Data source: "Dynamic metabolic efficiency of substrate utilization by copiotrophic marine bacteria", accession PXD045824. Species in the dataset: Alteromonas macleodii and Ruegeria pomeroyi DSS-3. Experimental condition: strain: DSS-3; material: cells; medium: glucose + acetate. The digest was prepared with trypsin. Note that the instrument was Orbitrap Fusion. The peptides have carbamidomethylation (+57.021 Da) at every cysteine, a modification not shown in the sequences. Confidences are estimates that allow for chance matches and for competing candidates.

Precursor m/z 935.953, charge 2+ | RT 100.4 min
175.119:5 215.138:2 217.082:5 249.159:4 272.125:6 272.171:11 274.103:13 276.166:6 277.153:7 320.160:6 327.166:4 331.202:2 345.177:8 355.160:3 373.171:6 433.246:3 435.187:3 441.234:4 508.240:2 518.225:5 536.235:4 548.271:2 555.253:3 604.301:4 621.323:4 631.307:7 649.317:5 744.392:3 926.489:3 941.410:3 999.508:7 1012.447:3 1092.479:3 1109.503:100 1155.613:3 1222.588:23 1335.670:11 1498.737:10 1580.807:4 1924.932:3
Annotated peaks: 175.119: y1, 276.166: y2, 941.410: y7, 1012.447: y8, 1109.503: y9, 555.253: y9^2+, 1222.588: y10, 1335.670: y11, 1498.737: y12, 217.082: b2, 274.103: b3, 373.171: b4, 536.235: b5, 649.317: b6, 1092.479: y9-17, 355.160: b4-18, 518.225: b5-18, 631.307: b6-18, 744.392: b7-18, 345.177: a4, 508.240: a5, 621.323: a6, 249.159: int(YL-28), 272.125: int(DGV), 277.153: int(YL), 320.160: int(GVY), 433.246: int(GVYL), 435.187: int(DGVY)
What it could be:
  TDGVYLLPACTQFETR	firm, 99%
Modified residues: only the fixed ones; Theoretical neutral mass: 1869.8931 Da; Bonds covered: 10 of 15; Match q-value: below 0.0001; From protein: Formate dehydrogenase, alpha subunit, putative (SPO1796, Q5LSH2); Residues: 526-541; Neutral mass: 1869.891 Da; Stretches of unproven order: T1-D2, C10-E14